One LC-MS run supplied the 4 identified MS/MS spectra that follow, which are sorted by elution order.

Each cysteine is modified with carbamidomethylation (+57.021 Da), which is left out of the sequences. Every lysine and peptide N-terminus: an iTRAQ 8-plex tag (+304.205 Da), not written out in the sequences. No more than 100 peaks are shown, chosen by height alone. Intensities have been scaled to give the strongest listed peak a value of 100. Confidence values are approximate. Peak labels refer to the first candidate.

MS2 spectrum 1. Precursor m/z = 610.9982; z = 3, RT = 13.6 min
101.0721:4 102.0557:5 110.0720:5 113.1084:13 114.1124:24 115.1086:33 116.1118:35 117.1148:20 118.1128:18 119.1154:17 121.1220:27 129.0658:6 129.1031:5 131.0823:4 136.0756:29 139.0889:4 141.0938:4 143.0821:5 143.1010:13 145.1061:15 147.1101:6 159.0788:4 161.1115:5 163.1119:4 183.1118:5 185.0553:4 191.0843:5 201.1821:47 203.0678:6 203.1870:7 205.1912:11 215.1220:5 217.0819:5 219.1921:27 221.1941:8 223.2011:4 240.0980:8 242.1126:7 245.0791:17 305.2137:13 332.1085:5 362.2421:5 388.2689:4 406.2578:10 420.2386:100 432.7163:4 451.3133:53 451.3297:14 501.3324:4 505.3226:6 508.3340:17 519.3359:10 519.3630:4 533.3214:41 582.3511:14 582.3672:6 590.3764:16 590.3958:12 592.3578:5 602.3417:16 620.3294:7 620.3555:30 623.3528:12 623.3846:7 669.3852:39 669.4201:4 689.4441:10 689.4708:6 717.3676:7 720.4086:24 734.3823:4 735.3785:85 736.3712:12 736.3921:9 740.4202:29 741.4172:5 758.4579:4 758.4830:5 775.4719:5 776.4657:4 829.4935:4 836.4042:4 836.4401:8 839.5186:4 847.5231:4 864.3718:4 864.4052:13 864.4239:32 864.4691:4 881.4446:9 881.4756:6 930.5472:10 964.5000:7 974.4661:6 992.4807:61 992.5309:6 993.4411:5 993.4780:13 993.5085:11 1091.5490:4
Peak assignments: b1 (420.2386); b4 (735.3785); b6 (992.4807); y1 (451.3133); b2 (533.3214); y3 (669.3852); reporter ion (116.1118); reporter ion (115.1086); b5 (864.4239); b3 (620.3555); y4 (740.4202); reporter ion (121.1220); reporter ion (114.1124); reporter ion (117.1148); reporter ion (118.1128); reporter ion (119.1154); b3-H2O (602.3417); y2 (582.3511); reporter ion (113.1084); whole tag (305.2137); b6 13C (993.4780); b4-H2O (717.3676); a2 (505.3226); b6-H2O (974.4661); internal SDE (332.1085); immonium E (102.0557); y4 13C (741.4172); a3 (592.3578); b7 (1091.5490)
Hits: {"DLSDEQVASMK": "99%"}
Share of listed intensity explained: 56%
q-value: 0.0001
From protein: EF-hand domain-containing protein (Ahy_A05g025851, A0A444Z8W2)
Precursor neutral mass: 1829.973 Da

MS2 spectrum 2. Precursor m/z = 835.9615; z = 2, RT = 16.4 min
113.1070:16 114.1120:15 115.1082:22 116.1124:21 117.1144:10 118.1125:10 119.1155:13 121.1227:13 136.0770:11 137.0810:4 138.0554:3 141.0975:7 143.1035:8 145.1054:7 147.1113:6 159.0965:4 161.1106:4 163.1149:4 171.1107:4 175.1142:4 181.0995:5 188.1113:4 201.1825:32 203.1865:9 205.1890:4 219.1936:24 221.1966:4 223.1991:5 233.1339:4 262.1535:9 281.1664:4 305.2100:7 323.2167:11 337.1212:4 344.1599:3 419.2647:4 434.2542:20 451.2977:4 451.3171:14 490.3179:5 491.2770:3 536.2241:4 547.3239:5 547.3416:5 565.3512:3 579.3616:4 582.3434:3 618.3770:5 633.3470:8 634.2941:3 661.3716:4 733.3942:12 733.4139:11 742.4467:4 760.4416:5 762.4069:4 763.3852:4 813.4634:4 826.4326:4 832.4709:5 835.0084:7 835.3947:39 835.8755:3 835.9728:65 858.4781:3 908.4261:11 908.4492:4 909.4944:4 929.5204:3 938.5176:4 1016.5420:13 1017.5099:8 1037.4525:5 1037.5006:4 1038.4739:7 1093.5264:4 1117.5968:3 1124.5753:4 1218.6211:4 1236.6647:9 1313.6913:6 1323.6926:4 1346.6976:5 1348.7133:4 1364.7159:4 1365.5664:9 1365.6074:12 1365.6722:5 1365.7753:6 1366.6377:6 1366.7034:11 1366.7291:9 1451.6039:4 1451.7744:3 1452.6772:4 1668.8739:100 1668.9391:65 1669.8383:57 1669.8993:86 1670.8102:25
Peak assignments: reporter ion (115.1082); reporter ion (116.1124); b1 (434.2542); reporter ion (113.1070); reporter ion (114.1120); y1 (451.3171); reporter ion (119.1155); reporter ion (121.1227); b4 (733.3942); reporter ion (118.1125); reporter ion (117.1144); whole tag (305.2100); b3 (618.3770); b5 (832.4709); b2 (547.3416); y7 (1124.5753); y5 (938.5176)
Hits: {"EIADVQEMK": "90%"}
Share of listed intensity explained: 18%
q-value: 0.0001
From protein: ATP synthase subunit d, mitochondrial (Ahy_A09g041504, A0A444XT34)
Precursor neutral mass: 1669.908 Da

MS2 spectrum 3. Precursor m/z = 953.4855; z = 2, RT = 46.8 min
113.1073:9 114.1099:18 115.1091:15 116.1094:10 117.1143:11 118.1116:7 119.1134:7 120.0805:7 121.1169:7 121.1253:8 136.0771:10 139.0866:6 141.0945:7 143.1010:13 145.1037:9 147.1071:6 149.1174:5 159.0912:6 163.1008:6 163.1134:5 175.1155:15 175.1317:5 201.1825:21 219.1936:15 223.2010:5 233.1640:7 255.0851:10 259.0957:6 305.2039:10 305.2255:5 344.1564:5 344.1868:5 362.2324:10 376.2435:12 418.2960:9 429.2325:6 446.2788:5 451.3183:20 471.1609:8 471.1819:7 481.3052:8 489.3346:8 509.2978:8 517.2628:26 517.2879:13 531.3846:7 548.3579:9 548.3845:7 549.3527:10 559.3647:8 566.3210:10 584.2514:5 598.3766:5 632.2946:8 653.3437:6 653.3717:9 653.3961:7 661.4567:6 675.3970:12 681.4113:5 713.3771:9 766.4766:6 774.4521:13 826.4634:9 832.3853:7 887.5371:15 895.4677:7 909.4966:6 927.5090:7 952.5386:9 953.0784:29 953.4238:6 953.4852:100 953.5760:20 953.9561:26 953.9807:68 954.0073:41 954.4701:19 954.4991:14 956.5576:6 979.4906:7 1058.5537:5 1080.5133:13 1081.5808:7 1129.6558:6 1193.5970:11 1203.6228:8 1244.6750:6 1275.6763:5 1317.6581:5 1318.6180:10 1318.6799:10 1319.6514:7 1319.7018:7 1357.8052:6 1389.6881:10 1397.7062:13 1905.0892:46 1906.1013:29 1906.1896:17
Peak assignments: y5 (517.2628); reporter ion (114.1099); reporter ion (115.1091); y1 (175.1155); y10 (1080.5133); reporter ion (117.1143); y11 (1193.5970); b3 (566.3210); reporter ion (116.1094); b1 (362.2324); b10 (1389.6881); reporter ion (113.1073); b5 (826.4634); b4 (713.3771); b2 (509.2978); y6 (632.2946); a2 (481.3052); b6 (927.5090); reporter ion (121.1169); y8 (832.3853); reporter ion (118.1116); reporter ion (119.1134); b6-H2O (909.4966); y3-NH3 (344.1564)
Hits: {"GFGFITFAEDGVADR": "99%"}
Share of listed intensity explained: 21%
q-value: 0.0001
From protein: RRM domain-containing protein (Ahy_A09g043591, A0A445BIM5)
Precursor neutral mass: 1904.956 Da

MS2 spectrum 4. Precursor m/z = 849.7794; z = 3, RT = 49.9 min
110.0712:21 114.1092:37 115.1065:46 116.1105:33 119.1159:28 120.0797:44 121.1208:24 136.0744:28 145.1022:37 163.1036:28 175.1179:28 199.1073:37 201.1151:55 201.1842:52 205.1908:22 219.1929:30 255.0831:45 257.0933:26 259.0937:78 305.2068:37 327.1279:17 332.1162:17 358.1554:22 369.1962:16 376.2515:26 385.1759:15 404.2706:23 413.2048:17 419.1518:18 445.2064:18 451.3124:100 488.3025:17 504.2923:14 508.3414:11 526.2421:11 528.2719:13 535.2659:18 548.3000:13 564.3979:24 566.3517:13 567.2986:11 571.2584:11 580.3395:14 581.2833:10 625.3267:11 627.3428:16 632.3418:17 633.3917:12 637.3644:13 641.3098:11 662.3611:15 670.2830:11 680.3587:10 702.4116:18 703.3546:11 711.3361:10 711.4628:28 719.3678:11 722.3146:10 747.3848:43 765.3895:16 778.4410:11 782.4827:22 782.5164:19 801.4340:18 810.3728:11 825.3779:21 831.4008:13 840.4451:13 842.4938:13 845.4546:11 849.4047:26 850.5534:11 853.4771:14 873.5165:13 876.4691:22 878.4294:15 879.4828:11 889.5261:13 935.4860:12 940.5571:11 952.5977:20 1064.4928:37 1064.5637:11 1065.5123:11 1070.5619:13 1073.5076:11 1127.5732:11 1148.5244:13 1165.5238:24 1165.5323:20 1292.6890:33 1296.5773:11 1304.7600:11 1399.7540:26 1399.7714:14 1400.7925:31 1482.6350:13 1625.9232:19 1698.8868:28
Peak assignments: y1 (451.3124); reporter ion (115.1065); b4 (747.3848); b7 (1064.4928); reporter ion (114.1092); reporter ion (116.1105); reporter ion (119.1159); y3 (711.4628); b1 (376.2515); reporter ion (121.1208); y2 (564.3979); y6 (952.5977); b8 (1165.5323); y4 (782.5164); b5 (878.4294); b8-NH3 (1148.5244); b11 (1482.6350); b9 (1296.5773)
Hits: {"AQQDMGETMGELGLAFIK": "99%"}
Share of listed intensity explained: 25%
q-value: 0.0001
From protein: PX domain-containing protein (Ahy_A07g032525, A0A445C702)
Precursor neutral mass: 2546.316 Da

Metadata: The sample material stems from Arachis hypogaea. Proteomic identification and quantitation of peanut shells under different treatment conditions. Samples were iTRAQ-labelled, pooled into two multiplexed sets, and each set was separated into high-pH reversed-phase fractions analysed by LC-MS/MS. Conditions of this sample: run type: fraction series; material: shell; extract: high-pH reversed-phase peptide fraction; itraq channels: mixed treatment conditions. Enzyme used for proteolysis: trypsin. MS used: TripleTOF 5600.